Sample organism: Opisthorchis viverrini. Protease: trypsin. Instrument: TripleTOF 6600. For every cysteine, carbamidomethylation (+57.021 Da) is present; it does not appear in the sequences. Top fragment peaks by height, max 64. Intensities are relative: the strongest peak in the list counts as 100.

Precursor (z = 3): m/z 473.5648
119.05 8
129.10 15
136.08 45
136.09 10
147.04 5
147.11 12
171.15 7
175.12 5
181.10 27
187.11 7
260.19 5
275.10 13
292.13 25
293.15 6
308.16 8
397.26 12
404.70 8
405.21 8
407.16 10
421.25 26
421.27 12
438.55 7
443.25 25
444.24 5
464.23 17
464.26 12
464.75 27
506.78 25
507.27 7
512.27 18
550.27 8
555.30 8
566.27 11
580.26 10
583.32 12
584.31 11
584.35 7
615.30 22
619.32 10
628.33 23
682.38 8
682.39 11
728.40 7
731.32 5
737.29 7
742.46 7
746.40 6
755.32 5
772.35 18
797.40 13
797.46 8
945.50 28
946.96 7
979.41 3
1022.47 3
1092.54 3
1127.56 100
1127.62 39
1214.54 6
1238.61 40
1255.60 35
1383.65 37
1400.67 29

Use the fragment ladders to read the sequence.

The precursor at m/z 473.5648, charge 3+, has a neutral mass of 1417.673 Da.

y series read C-terminus first; origin at water plus a proton (19.018):
y1 147.11: +128.09 = K
y2 260.19: +113.08 = L/I
y3 397.26: +137.07 = H
y4 512.27: +115.01 = D
y5 583.32: +71.05 = A
y6 682.39: +99.07 = V
y 1127.56: +445.17 = a gap that this step does not resolve
y 1255.60: +128.04 = Q
From the end of the y ladder to the whole peptide (MH+): 163.08 = Y

b ladder from the N-terminus, baseline proton = 1.007:
b2 292.13: +291.12 = possibly Q + Y (order not shown)
b3 407.16: +115.03 = D
b 737.29: +330.13 = a gap that this step does not resolve

Putting the steps together: YQD[gap 330.13]VADHLK. This is not a full sequence. Mass does not tell L from I, so L stands for either.

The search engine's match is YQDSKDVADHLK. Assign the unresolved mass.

SKD accounts for the 330.13 gap (calc. 330.154).
Total: 1417.684 Da calculated, 1417.673 Da from the precursor.

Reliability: 99%
Fragment assignments: 147.11 (y1), 260.19 (y2), 397.26 (y3), 512.27 (y4), 583.32 (y5), 682.39 (y6), 797.40 (y7), 506.78 (y9^2), 1127.56 (y10), 1255.60 (y11), 628.33 (y11^2), 292.13 (b2), 407.16 (b3), 737.29 (b6), 1022.47 (b9), 580.26 (b10^2), 129.10 (y1-H2O), 566.27 (y5-NH3), 555.30 (y10-H2O^2), 1238.61 (y11-NH3), 619.32 (y11-H2O^2), 275.10 (b2-NH3), 136.08 (Y immonium)